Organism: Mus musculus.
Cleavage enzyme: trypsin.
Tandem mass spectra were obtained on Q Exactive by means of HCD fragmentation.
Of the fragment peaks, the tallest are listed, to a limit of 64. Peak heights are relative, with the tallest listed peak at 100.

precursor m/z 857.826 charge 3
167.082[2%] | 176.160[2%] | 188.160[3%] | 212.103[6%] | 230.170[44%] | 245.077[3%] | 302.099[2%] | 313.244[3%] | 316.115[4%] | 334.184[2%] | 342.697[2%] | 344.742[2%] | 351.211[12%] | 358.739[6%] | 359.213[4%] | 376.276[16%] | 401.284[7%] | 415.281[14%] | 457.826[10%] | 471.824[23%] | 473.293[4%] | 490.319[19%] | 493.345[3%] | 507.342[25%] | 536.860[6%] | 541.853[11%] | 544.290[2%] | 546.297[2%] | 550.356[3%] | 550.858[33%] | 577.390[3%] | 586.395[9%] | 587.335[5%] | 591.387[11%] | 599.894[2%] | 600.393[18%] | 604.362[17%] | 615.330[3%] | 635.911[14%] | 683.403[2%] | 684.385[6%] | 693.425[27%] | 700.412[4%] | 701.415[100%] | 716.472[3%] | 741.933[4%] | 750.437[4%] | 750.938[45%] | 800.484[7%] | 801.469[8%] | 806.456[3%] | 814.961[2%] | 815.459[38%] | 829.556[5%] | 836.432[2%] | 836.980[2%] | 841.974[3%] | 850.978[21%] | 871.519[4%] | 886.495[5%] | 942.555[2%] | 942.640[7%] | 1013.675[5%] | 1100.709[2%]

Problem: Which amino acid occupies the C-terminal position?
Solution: Lysine [K].

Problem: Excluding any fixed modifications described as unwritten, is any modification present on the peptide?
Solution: Yep: a TMT 6/10/11-plex tag on the N-terminus, a TMT 6/10/11-plex tag on K2 and a TMT 6/10/11-plex tag on K18.

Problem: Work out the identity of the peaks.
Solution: 376.276 (y1), 490.319 (y2), 604.362 (y3), 701.415 (y4), 351.211 (y4²⁺), 800.484 (y5), 871.519 (y6), 942.555 (y7), 359.213 (b1), 716.472 (b2), 358.739 (b2²⁺), 829.556 (b3), 415.281 (b3²⁺), 942.640 (b4), 471.824 (b4²⁺), 1013.675 (b5), 507.342 (b5²⁺), 1100.709 (b6), 550.858 (b6²⁺), 600.393 (b7²⁺), 635.911 (b8²⁺), 693.425 (b9²⁺), 750.938 (b10²⁺), 815.459 (b11²⁺), 850.978 (b12²⁺), 886.495 (b13²⁺), 473.293 (y2-NH3), 587.335 (y3-NH3), 683.403 (y4-H2O), 684.385 (y4-NH3), 342.697 (y4-NH3²⁺), 541.853 (b6-H2O²⁺), 591.387 (b7-H2O²⁺), 741.933 (b10-H2O²⁺), 806.456 (b11-H2O²⁺), 841.974 (b12-H2O²⁺), 212.103 (int PN), 245.077 (int DE), 302.099 (int ADD), 316.115 (int DEA), 230.170 (whole tag)

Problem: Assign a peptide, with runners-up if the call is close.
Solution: (tmt)-EK(tmt)LIASVADDEAAVPNNK(tmt)
Certainty: high, 99%

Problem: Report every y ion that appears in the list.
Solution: y1, y2, y3, y4, y5, y6 and y7.

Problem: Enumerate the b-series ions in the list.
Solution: b1, b2, b3, b4, b5, b6, b7, b8, b9, b10, b11, b12 and b13.

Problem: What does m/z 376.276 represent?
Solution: Identity of m/z 376.276: y1 - the last residue (K), charge 1+.